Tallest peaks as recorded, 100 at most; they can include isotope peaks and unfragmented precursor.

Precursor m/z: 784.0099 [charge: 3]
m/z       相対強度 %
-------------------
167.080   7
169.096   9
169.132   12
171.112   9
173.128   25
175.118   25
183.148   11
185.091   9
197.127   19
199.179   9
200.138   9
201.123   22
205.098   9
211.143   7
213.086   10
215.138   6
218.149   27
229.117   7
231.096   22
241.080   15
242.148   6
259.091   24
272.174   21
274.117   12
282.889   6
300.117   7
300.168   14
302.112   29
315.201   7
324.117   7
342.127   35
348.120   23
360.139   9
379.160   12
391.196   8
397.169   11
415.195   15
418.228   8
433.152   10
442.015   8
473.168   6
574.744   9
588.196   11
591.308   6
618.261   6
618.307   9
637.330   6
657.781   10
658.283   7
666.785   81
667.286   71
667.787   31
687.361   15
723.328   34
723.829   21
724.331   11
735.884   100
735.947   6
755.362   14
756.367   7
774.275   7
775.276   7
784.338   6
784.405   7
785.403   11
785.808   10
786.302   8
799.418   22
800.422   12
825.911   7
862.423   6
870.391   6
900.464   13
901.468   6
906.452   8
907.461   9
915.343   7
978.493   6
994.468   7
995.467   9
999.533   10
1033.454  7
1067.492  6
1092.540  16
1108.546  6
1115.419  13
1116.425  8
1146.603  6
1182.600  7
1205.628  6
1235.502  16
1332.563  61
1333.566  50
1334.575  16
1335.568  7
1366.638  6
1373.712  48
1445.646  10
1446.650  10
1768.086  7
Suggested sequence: EETMDWILPSDYDHAEAEAK, probability 0.99
Modified residues: none
Mass error: -1.2 ppm
Matched intensity: 50%
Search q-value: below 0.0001
Source protein: Calumenin a (CALU, A0A671UDV4)
Species: Sparus aurata
Precursor neutral mass: 2349.008 Da
Order not fixed by the main ion series: M4-I7, A15-E16, A17-E18, A19-K20
Labelled peaks:
* 200.138 = y(2)-H2O
* 201.123 = y(2)-NH3
* 218.149 = y(2)
* 231.096 = a(2)
* 241.080 = b(2)-H2O
* 259.091 = b(2)
* 300.117 = int(PSD)
* 342.127 = b(3)-H2O
* 348.120 = int(TMD)
* 360.139 = b(3)
* 415.195 = int(DWI)
* 418.228 = y(4)
* 433.152 = int(MDW)
* 473.168 = b(4)-H2O
* 574.744 = y(10)^2
* 588.196 = b(5)-H2O
* 618.261 = y(11)^2
* 618.307 = y(6)
* 657.781 = y(12)-H2O^2
* 658.283 = y(12)-H2O^2 M+1
* 666.785 = y(12)^2
* 667.286 = y(12)^2 M+1
* 667.787 = y(12)^2 M+2
* 723.328 = y(13)^2
* 723.829 = y(13)^2 M+1
* 724.331 = y(13)^2 M+2
* 755.362 = y(7)
* 756.367 = y(7) M+1
* 774.275 = b(6)-H2O
* 775.276 = b(6)-H2O M+1
* 870.391 = y(8)
* 1033.454 = y(9)
* 1235.502 = y(11)
* 1332.563 = y(12)
* 1333.566 = y(12) M+1
* 1334.575 = y(12) M+2
* 1335.568 = y(12) M+3
* 1445.646 = y(13)
* 1446.650 = y(13) M+1
Likely co-fragmented peptide: SSSDKLEPTC[Carbamidomethyl]VFVTPAGNWVR, charge 3, m/z 784.06; its peaks: y(1) 175.118, y(7) 799.418, y(8) 900.464, y(9) 999.533, y(10) 1146.603

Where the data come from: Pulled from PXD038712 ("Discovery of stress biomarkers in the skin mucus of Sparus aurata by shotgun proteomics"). Sampled organism(s): Sparus aurata. Conditions of this sample: material: skin mucus; treatment: repeated net-handling. Digestion: trypsin. Mass spectrometer used: Q Exactive.